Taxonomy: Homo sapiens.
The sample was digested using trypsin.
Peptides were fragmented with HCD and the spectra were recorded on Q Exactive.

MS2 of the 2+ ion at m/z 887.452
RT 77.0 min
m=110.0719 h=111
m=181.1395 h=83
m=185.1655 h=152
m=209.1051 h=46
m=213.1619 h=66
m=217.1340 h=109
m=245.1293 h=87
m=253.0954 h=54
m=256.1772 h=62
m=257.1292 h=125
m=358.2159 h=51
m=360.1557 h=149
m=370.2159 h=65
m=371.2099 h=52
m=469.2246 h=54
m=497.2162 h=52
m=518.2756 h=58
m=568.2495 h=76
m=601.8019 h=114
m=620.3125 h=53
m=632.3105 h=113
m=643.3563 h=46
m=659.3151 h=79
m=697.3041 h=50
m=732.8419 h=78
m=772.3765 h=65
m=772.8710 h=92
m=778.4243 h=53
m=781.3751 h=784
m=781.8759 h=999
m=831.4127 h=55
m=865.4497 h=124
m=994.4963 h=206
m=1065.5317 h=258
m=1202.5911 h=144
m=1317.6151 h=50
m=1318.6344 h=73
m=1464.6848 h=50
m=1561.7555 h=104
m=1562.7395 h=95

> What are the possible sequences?
  LVPFDHAESTYGLYR(+6) (99%)

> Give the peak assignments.
110.0719 imm. H
181.1395 y1
185.1655 a2
209.1051 internal-HA
213.1619 b2
217.1340 internal-PF-CO
245.1293 internal-PF
253.0954 internal-DH
360.1557 internal-PFD
497.2162 internal-PFDH
568.2495 internal-PFDHA
601.8019 y10(2+)
659.3151 b12(2+)
732.8419 y12(2+)
772.3765 y13-H2O(2+)
772.8710 y13-NH3(2+)
778.4243 y6
781.3751 y13(2+)
781.8759 y13(2+)+i
865.4497 y7
994.4963 y8
1065.5317 y9
1202.5911 y10
1317.6151 b12
1464.6848 y12
1561.7555 y13

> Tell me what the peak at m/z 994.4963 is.
The peak at m/z 994.4963 comes from y8, that is, the last 8 residues (ESTYGLYR), charge 1+.

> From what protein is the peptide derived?
6-phosphogluconolactonase (PGLS, O95336), residues 82 to 96.

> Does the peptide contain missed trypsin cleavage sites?
Zero missed sites.

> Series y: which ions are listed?
y1, y6, y7, y8, y9, y10, y12 and y13.